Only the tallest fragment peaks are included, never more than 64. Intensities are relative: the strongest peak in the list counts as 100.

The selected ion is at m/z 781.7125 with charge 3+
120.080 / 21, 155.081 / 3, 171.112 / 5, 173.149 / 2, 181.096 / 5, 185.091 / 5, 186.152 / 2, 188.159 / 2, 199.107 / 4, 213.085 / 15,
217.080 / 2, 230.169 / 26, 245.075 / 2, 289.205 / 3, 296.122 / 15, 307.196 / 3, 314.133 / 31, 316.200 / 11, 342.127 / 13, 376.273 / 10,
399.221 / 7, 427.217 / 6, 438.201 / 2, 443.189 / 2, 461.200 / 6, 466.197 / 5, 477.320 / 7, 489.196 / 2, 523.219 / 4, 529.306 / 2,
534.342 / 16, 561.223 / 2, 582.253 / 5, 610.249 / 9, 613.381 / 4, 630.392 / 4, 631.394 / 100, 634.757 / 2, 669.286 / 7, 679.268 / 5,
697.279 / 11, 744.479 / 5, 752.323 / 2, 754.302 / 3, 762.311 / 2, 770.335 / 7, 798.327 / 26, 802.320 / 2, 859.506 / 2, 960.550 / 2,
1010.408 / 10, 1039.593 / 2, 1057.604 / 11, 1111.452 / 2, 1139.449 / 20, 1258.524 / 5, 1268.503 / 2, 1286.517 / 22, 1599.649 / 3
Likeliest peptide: (tmt)-SC(mmts)GSSTPDEFPTDIPGTK(tmt), high, 99%
Modifications: a TMT 6/10/11-plex tag on the N-terminus, methylthio (MMTS) blocking on C2 and a TMT 6/10/11-plex tag on K18
Error: -0.8 ppm
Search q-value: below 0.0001
Measured neutral mass: 2342.116 Da
Residues the ladder does not order: S1-C2, P7-D8
What each peak is:
376.273: y1
477.320: y2
534.342: y3
631.394: y4
316.200: y4^2
744.479: y5
859.506: y6
960.550: y7
1057.604: y8
529.306: y8^2
466.197: b2
523.219: b3
610.249: b4
697.279: b5
798.327: b6
1010.408: b8
1139.449: b9
1286.517: b10
1599.649: b13
613.381: y4-18
307.196: y4-18^2
1039.593: y8-18
679.268: b5-18
1268.503: b10-18
289.205: a1
438.201: a2
582.253: a4
669.286: a5
770.335: a6
1111.452: a9
1258.524: a10
155.081: int(PG)
171.112: int(TP-28)
181.096: int(TP-18)
185.091: int(PD-28)
199.107: int(TP)
213.085: int(PD)
217.080: int(TD)
245.075: int(DE)
296.122: int(TPD-18)
314.133: int(TPD)
342.127: int(PDE)
427.217: int(PTDI)
461.200: int(FPTD)
489.196: int(PDEF)
120.080: F immonium
230.169: tag ion

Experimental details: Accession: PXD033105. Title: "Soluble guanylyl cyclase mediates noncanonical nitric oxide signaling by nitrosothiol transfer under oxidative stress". The study covers Mus musculus and Rattus norvegicus. The study asks how soluble guanylyl cyclase (GC1) alpha subunit transfers nitrosothiols to other proteins (transnitrosation) under oxidative stress, including to oxidized thioredoxin 1 and RhoA. Cysteine S-nitrosation targets were identified by TMT-labelled quantitative proteomics with biotin-switch enrichment of modified peptides. Protease for the digest: trypsin. Measurements were performed with Q Exactive HF as the instrument.